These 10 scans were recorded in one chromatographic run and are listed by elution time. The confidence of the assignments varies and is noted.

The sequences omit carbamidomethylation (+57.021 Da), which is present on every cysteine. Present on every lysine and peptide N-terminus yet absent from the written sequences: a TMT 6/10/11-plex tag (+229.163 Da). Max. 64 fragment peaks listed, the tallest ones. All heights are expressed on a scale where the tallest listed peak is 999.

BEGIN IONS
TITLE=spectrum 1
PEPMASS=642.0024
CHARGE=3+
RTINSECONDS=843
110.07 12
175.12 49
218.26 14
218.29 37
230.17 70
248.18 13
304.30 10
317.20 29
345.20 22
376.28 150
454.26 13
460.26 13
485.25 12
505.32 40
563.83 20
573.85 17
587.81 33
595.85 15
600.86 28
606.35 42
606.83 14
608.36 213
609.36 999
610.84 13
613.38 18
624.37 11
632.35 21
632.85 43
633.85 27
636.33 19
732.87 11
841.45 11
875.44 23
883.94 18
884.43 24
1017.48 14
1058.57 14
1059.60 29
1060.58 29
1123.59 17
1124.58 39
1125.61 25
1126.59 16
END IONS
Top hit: ETPPPRPSHAFSSER - 35%; else something unlisted - 65%
Peak labels: 175.12 y1 | 1017.48 y9 | 732.87 y13²⁺ | 460.26 b2 | 454.26 b6²⁺ | 875.44 b14²⁺ | 636.33 p-NH3³⁺ | 110.07 H immonium | 230.17 intact tag

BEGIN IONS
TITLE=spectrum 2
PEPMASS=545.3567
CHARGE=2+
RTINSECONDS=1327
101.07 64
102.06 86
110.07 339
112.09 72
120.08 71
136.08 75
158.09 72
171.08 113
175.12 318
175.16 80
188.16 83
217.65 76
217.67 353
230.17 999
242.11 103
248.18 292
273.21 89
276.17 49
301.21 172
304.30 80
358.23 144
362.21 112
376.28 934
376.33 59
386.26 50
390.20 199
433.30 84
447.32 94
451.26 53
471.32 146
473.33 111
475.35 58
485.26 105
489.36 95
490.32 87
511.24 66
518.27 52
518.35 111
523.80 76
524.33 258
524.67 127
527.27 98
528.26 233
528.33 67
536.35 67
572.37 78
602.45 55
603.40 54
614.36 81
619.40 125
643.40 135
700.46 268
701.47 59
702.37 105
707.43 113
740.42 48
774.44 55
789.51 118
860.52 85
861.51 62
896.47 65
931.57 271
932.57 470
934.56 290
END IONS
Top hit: AGITAAK - 75%; else AGLTAAK - 5%; else something unlisted - 20%
Leucine and isoleucine cannot be told apart here.
Peak labels, taking the likeliest candidate: 376.28 y1 | 447.32 y2 | 518.35 y3 | 619.40 y4 | 789.51 y6 | 301.21 b1 | 358.23 b2 | 471.32 b3 | 572.37 b4 | 643.40 b5 | 273.21 a1 | 536.35 p-H2O²⁺ | 230.17 intact tag

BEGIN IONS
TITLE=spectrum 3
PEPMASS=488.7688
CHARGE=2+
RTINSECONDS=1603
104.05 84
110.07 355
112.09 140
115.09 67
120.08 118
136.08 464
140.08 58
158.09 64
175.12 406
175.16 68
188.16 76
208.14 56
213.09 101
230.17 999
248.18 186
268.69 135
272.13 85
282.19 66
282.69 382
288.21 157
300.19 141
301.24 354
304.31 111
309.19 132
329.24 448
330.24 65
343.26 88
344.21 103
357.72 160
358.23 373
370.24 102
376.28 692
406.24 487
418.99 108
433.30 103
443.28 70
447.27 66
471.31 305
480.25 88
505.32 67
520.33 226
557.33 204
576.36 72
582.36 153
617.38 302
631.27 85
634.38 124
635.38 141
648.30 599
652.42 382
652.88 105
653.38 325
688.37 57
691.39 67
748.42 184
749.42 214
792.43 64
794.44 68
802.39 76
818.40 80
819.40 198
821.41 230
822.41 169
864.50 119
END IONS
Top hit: no reliable match

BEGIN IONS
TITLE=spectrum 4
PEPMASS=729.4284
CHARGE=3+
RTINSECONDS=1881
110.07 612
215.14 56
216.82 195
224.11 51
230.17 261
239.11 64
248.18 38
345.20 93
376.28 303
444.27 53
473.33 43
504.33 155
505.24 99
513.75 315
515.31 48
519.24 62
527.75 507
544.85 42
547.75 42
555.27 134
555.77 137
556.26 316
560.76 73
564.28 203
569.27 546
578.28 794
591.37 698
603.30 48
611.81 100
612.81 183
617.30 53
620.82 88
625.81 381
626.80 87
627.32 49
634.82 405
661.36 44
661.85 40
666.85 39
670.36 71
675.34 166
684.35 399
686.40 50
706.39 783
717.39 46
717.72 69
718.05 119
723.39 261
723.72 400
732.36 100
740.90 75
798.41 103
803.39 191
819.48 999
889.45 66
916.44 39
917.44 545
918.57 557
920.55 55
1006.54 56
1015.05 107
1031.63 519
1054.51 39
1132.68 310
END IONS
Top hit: IVSSKDYSVTANSK - 35%; else something unlisted - 65%
Peak labels: 376.28 y1 | 544.85 b6²⁺ | 230.17 intact tag
Further peaks fit a co-eluting peptide: DVACGANHTLVLDSQK/3 at m/z 729.40, with 444.27 b2 | 504.33 y2 | 591.37 y3 | 706.39 y4 | 732.36 b5 | 803.39 b6 | 819.48 y5 | 917.44 b7 | 1031.63 y7 | 1132.68 y8

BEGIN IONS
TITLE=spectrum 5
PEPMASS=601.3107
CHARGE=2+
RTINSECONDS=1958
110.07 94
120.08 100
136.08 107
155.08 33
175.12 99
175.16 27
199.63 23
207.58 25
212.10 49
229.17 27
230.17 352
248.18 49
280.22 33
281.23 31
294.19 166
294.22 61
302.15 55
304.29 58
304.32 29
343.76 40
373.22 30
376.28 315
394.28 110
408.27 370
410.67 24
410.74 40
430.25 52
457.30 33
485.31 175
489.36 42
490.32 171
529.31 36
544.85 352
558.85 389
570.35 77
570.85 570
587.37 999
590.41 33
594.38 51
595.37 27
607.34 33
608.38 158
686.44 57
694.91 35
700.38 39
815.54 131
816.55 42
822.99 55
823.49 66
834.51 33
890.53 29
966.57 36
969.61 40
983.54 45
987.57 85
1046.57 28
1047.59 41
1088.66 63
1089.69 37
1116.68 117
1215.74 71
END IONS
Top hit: unknown
A peptide near this m/z would explain some peaks: KVEPGFVPNK/3 at m/z 601.38, with 376.28 y1 | 490.32 y2 | 587.37 y3 | 686.44 y4 | 815.54 b3 | 890.53 y6 | 969.61 b5 | 1116.68 b6

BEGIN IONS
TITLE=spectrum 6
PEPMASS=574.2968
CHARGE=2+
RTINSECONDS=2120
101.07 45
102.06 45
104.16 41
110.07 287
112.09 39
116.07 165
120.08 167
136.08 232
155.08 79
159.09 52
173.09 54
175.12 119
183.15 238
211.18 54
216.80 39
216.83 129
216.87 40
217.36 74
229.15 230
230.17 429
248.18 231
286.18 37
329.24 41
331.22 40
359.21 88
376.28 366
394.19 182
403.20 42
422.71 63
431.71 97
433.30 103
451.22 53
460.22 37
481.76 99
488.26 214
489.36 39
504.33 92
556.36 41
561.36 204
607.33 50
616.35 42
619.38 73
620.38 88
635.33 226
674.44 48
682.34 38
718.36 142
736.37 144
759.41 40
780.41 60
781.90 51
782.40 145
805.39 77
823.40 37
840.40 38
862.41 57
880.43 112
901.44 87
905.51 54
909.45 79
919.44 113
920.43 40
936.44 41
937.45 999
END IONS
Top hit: no peptide assigned

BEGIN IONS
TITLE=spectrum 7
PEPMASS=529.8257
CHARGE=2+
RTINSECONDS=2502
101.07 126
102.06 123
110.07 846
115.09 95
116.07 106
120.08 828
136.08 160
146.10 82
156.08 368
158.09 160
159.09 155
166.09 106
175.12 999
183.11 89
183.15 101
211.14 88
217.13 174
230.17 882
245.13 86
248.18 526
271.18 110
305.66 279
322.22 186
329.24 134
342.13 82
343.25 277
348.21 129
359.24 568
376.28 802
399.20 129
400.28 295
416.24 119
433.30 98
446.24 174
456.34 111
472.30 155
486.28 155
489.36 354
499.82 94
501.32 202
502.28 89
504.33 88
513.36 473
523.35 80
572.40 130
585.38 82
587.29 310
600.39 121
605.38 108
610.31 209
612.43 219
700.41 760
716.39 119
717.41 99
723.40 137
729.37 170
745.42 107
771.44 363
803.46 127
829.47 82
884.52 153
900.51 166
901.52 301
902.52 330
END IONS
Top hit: LELDALR - 60%; else something unlisted - 40%
Peak labels: 175.12 y1 | 359.24 y3 | 716.39 y6 | 343.25 b1 | 472.30 b2 | 585.38 b3 | 700.41 b4 | 771.44 b5 | 884.52 b6 | 158.09 y1-NH3 | 271.18 y2-NH3 | 102.06 E immonium | 230.17 intact tag

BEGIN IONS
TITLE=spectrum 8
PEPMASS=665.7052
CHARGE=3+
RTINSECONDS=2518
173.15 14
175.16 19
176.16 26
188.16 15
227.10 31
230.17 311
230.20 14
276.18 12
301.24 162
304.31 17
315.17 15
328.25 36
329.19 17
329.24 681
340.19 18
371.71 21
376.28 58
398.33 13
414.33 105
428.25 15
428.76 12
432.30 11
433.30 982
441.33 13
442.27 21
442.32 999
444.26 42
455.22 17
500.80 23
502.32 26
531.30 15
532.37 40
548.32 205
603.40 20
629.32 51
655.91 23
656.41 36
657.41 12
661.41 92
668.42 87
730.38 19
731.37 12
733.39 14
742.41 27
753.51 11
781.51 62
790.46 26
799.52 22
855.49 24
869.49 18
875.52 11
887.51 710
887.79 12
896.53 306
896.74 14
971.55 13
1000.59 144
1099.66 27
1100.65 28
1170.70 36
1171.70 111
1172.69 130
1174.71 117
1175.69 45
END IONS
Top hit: unassigned

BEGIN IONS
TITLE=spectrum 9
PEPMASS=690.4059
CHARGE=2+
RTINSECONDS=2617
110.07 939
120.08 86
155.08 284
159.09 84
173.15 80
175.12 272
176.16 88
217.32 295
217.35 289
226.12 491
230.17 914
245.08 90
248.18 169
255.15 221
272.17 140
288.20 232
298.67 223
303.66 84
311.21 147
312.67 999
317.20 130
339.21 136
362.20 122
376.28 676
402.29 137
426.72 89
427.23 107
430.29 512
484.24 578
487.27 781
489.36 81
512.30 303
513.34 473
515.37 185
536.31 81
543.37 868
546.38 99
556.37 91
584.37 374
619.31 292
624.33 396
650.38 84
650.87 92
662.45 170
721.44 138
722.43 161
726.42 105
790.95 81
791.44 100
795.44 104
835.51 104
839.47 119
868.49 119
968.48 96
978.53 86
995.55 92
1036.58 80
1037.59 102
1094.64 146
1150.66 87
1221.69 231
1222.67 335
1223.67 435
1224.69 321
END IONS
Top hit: not identified

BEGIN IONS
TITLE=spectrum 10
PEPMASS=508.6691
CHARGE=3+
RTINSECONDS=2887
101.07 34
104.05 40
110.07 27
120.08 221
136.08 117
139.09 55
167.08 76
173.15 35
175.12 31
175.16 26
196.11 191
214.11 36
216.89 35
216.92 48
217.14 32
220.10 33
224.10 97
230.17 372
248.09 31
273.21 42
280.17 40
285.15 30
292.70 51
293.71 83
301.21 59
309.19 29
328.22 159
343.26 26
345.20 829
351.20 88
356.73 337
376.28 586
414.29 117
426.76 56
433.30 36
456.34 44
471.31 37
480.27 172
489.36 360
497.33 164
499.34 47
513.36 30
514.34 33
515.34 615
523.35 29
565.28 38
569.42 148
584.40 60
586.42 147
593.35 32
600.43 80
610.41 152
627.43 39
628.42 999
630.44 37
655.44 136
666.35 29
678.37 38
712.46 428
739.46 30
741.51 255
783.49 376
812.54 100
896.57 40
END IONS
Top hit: not identified

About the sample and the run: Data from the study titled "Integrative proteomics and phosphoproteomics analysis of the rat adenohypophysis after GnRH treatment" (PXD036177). Taxonomy: Rattus norvegicus. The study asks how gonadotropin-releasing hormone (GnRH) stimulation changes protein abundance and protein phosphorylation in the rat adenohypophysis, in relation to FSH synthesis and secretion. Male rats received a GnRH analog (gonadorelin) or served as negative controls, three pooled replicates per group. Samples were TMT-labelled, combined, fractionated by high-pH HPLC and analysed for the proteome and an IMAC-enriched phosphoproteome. Sample conditions: material: adenohypophysis; multiplexed conditions: negative control and GnRH (gonadorelin) treated. Proteins were subjected to digestion with trypsin. Instrument: Q Exactive HF; fragmentation: HCD.